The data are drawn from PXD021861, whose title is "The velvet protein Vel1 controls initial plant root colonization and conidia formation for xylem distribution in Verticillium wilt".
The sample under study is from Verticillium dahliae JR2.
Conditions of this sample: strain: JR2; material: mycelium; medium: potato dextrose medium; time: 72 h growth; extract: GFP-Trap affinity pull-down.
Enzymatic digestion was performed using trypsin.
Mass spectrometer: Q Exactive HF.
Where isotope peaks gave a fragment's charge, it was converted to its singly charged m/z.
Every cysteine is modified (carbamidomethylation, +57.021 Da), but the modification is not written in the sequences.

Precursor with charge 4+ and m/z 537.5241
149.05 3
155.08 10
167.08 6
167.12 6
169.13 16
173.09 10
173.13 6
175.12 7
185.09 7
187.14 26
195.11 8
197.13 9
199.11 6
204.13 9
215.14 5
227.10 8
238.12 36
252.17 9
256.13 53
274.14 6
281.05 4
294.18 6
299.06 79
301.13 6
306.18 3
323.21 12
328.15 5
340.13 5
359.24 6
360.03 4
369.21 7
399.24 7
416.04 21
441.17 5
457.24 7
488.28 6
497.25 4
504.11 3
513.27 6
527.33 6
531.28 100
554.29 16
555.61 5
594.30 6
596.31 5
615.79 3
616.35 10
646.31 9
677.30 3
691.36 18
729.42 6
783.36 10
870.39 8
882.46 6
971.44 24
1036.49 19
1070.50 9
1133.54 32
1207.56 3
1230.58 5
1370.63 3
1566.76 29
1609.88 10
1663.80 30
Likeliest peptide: ATTLPPPVYHVTSHDPETGK
Posterior probability: 99%
Mods: none
Elemental formula: C96H147N25O31
Mass error: -1.0 ppm
Matched intensity: 59%
Backbone bonds with an ion: 13 of 19
Protein's organism: Verticillium dahliae
Marked peaks: b2-H2O (155.08); int PP-CO (167.12); int PV-CO (169.13); b2 (173.09); int TL-CO (187.14); int PP (195.11); int PV (197.13); int PE-CO (199.11); y2 (204.13); int TL (215.14); int PE (227.10); b3-H2O (256.13); b3 (274.14); int PPV (294.18); int YH (301.13); int PET (328.15); int SHD (340.13); b4-H2O (369.21); int TSHD (441.17); int PPVY (457.24); int PVYH (497.25); y5-H2O (513.27); y5 (531.28); int PPVYH (594.30); int PVYHV (596.31); y6 (646.31); y12-NH3^2 (677.30); int PPPVYH (691.36); y7 (783.36); y8 (870.39); y9 (971.44); y10 (1070.50); y11 (1207.56); y12 (1370.63); y14 (1566.76); y15 (1663.80)